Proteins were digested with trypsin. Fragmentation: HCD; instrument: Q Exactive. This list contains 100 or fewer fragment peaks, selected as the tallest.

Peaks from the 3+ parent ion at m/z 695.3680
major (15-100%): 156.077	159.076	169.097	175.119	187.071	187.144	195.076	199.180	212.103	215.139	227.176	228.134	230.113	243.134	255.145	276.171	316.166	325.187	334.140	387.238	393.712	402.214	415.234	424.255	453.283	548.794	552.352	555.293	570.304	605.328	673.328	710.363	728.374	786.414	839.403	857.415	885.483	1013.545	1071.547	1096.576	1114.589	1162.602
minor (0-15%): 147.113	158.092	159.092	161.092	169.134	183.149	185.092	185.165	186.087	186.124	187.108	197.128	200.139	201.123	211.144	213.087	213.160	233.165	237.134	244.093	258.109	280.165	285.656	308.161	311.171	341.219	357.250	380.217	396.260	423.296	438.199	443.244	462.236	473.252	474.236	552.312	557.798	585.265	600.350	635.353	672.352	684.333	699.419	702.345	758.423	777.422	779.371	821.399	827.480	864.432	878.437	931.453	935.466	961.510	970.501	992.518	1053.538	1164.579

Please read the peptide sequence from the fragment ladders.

The neutral mass is 2083.082 Da for the 3+ precursor at m/z 695.3680.

The y ions, taken from the C-terminus, build up from water plus a proton (19.018):
y1 156.077: +137.059 = H
y2 255.145: +99.068 = V
y3 402.214: +147.069 = F
y4 473.252: +71.038 = A
y5 570.304: +97.052 = P
y7 728.374: +158.070 = a gap that may be A + S, or G + T (this step gives no order)
y8 857.415: +129.041 = E
y9 970.501: +113.086 = L/I
y10 1071.547: +101.046 = T
Taking the last y ion from MH+ leaves 1012.54 = an unread stretch

b ions read from the N-terminal end; the starting point is a proton (1.007):
b? 187.071: +186.064 = a gap that may be W, or A + D, or E + G (this step gives no order)
b? 334.140: +147.069 = F
b? 462.236: +128.096 = K
b? 673.328: +211.092 = a gap that may be N + P (this step gives no order)
b? 786.414: +113.086 = L/I
b? 885.483: +99.069 = V
b? 1013.545: +128.062 = Q
b? 1114.589: +101.044 = T

Result: [186.064]FK[211.092]LVQTLE[158.070]PAFVH, incomplete where a mass is shown. L is written for L/I.

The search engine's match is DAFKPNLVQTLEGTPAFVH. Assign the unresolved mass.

186.064 Da is DA, whose residues add up to 186.064.
211.092 Da is PN, whose residues add up to 211.096.
158.070 Da is GT, whose residues add up to 158.069.
The peptide's calculated mass is 2083.074 Da.

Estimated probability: 0.99
Assignments: 156.077 y1 | 255.145 y2 | 402.214 y3 | 473.252 y4 | 570.304 y5 | 285.656 y5 2+ | 728.374 y7 | 857.415 y8 | 970.501 y9 | 1071.547 y10 | 187.071 b2 | 334.140 b3 | 462.236 b4 | 673.328 b6 | 786.414 b7 | 393.712 b7 2+ | 885.483 b8 | 443.244 b8 2+ | 1013.545 b9 | 1114.589 b10 | 557.798 b10 2+ | 237.134 y2-H2O | 710.363 y7-H2O | 839.403 y8-H2O | 1053.538 y10-H2O | 1096.576 b10-H2O | 548.794 b10-H2O 2+ | 159.076 a2 | 758.423 a7 | 169.097 int. PA | 185.165 int. LV-CO | 187.144 int. TL-CO | 197.128 int. TL-H2O | 200.139 int. NL-CO | 212.103 int. PN | 213.160 int. LV | 215.139 int. TL | 228.134 int. NL | 230.113 int. QT | 243.134 int. LE | 276.171 int. FK | 316.166 int. PAF | 325.187 int. PNL | 341.219 int. LVQ | 415.234 int. PAFV | 424.255 int. PNLV | 453.283 int. KPNL | 552.312 int. PNLVQ